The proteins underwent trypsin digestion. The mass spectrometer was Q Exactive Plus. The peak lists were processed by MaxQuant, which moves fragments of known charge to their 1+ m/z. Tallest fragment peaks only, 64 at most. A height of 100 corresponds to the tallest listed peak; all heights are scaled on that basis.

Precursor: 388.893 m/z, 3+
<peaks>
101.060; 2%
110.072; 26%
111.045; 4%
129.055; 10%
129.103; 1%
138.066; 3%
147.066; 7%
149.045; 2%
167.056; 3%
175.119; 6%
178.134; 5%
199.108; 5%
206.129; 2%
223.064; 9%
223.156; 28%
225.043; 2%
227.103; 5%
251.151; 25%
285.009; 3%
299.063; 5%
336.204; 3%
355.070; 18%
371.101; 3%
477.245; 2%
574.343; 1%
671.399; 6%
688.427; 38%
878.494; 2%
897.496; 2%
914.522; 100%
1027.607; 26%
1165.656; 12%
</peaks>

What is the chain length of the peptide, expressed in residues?
9 residues in total.

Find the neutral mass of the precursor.
Using (m/z − 1.00728) × 3, the mass is 1163.657 Da.

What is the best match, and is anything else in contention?
HLPEPFRIR 0.99

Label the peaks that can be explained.
110.072	imm. H
175.119	y1
199.108	int(PE-CO)
223.156	a2
227.103	int(PE)
251.151	b2
336.204	y5-NH3++
477.245	b4
574.343	y4-NH3
671.399	y5-NH3
688.427	y5
897.496	y7-NH3
914.522	y7
1027.607	y8

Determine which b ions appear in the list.
b2 and b4.